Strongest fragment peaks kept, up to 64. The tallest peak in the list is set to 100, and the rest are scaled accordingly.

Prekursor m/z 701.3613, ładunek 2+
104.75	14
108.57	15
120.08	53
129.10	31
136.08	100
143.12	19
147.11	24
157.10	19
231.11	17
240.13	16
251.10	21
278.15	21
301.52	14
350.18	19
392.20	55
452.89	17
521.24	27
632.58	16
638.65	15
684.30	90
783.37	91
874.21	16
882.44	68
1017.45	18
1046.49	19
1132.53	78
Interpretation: VGISYVVYENMK
Confidence: 0.99
Molecular formula: C64H100N14O19S
Mass error: +5.0 ppm
Matched intensity: 70%
Backbone bonds with an ion: 9 of 11
Source protein: Mitochondrial adenyl nucleotide antiporter SLC25A24 (Slc25a24, Q8BMD8)
Species: Mus musculus
Residues the ladder does not order: V1-G2, S4-Y5
Assigned peaks: 147.11 y1 +K, 278.15 y2 +M, 392.20 y3 +N, 521.24 y4 +E, 684.30 y5 +Y, 783.37 y6 +V, 882.44 y7 +V, 1132.53 y9 +SY, 157.10 b2 +VG, 129.10 a2, 251.10 internal SY, 136.08 imm(Y)

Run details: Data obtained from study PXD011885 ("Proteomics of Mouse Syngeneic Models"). The sample is from Mus musculus. The sample: strain: LLCsr; tumor type: lung cancer; extract: membrane-enriched fraction. The peptides come from proteins digested with trypsin. Spectra were recorded on Q Exactive using HCD fragmentation.